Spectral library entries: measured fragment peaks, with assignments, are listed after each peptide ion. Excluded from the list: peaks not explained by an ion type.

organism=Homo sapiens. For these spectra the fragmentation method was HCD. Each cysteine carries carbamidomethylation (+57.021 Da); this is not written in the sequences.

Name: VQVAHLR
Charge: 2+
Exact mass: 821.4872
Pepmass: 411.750
110.072 6.88 "imm(H)"
175.119 15.00 "y1"
181.109 1.03 "AH-CO internal"
200.140 5.93 "a2"
209.104 5.40 "AH internal"
211.108 16.15 "b2-NH3"
223.156 1.44 "HL-CO internal"
228.135 40.60 "b2"
248.654 2.69 "y4++"
251.150 1.93 "HL internal"
271.176 1.89 "y2-NH3"
288.203 7.98 "y2"
298.188 3.93 "y5++"
308.172 6.73 "VAH internal"
322.188 2.48 "AHL internal"
327.203 3.97 "b3"
353.706 27.47 "y6-NH3++"
362.218 3.40 "y6++"
408.236 3.96 "y3-NH3"
421.255 1.52 "VAHL internal"
425.262 12.18 "y3"
479.276 3.02 "y4-NH3"
496.300 47.19 "y4"
578.344 5.10 "y5-NH3"
595.369 100.00 "y5"
706.400 11.49 "y6-NH3"
723.427 13.96 "y6"
END
Assignment confidence: confident

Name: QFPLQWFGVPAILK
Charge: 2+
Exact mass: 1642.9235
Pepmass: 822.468
120.080 38.45 "imm(F)"
129.102 20.28 "y1-H2O"
130.086 10.27 "y1-NH3"
147.112 16.63 "y1"
159.091 5.24 "imm(W)"
169.096 16.67 "PA internal"
183.148 37.45 "PL-CO internal"
211.143 29.27 "PL internal"
242.148 6.86 "LQ internal"
242.185 5.35 "y2-H2O"
248.138 48.39 "a2"
258.123 17.46 "b2-H2O"
260.195 25.73 "y2"
276.133 13.50 "b2"
282.180 24.22 "PAI internal"
339.201 83.64 "PLQ internal"
356.158 25.98 "b3-NH3"
373.185 9.30 "b3"
373.278 9.11 "y3"
395.263 11.22 "PAIL internal"
469.240 6.63 "b4-NH3"
486.269 9.94 "b4"
525.280 10.13 "PLQW internal"
541.368 100.00 "y5"
596.317 5.71 "b5-H2O"
597.302 7.78 "b5-NH3"
640.439 7.04 "y6"
672.345 7.34 "PLQWF internal"
684.903 9.56 "y12++"
697.458 47.31 "y7"
783.380 11.20 "b6-NH3"
813.461 14.05 "parent-H2O++"
844.524 49.46 "y8"
1030.604 47.24 "y9"
1085.552 11.23 "b9-H2O"
1141.636 9.72 "y10-NH3"
1158.663 10.53 "y10"
1368.797 21.96 "y12"
END
Assignment confidence: confident

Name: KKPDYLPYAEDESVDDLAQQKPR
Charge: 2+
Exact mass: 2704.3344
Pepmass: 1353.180
175.118 12.40 "y1"
185.091 9.10 "PD-CO internal"
213.087 13.28 "PD internal"
257.196 30.23 "b2"
272.172 30.59 "y2"
277.156 8.46 "YL internal"
376.149 62.42 "PDY internal"
469.275 10.86 "b4"
489.234 14.45 "PDYL internal"
632.340 9.34 "b5"
656.384 8.20 "y5"
745.423 94.74 "b6"
840.496 43.69 "y7"
955.519 44.17 "y8"
980.960 27.22 "y17++"
981.464 36.09 "b17-NH3++"
1216.561 13.41 "y21-NH3++"
1225.083 100.00 "y21++"
1289.113 14.62 "y22++"
1344.149 25.10 "parent-H2O++"
1385.695 32.18 "y12"
1865.857 10.66 "b16"
1960.920 100.00 "y17"
END
Assignment confidence: confident

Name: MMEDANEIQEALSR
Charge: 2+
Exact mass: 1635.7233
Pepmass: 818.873
175.120 14.12 "y1"
233.097 4.50 "ME-CO internal"
235.094 73.34 "a2"
244.094 6.43 "NE internal"
245.078 4.38 "b2-H2O"
245.126 4.12 "y2-NH3"
261.090 16.85 "ME internal"
262.152 38.92 "y2"
263.089 47.92 "b2"
298.105 5.14 "EDA-H2O internal"
315.132 4.93 "ANE internal"
316.115 7.60 "EDA internal"
329.147 2.21 "QEA internal"
375.236 27.76 "y3"
376.118 18.91 "MED internal"
392.132 20.21 "b3"
430.158 9.56 "EDAN internal"
446.274 41.26 "y4"
447.156 15.19 "MEDA internal"
507.159 15.61 "b4"
560.191 5.42 "b5-H2O"
575.317 42.75 "y5"
578.195 8.84 "b5"
675.211 9.91 "b6-NH3"
685.368 5.79 "y6-H2O"
686.353 11.37 "y6-NH3"
692.241 5.62 "b6"
703.376 100.00 "y6"
804.255 10.09 "b7-NH3"
816.460 87.30 "y7"
821.280 13.94 "b7"
917.345 3.84 "b8-NH3"
927.494 7.61 "y8-H2O"
945.504 56.84 "y8"
1041.536 3.87 "y9-H2O"
1042.521 7.15 "y9-NH3"
1059.547 77.00 "y9"
1113.555 5.21 "y10-NH3"
1130.588 42.02 "y10"
1228.585 5.55 "y11-NH3"
1245.613 57.28 "y11"
1356.649 11.34 "y12-H2O"
1357.639 11.94 "y12-NH3"
1374.656 56.93 "y12"
1505.699 5.58 "y13"
END
Assignment confidence: confident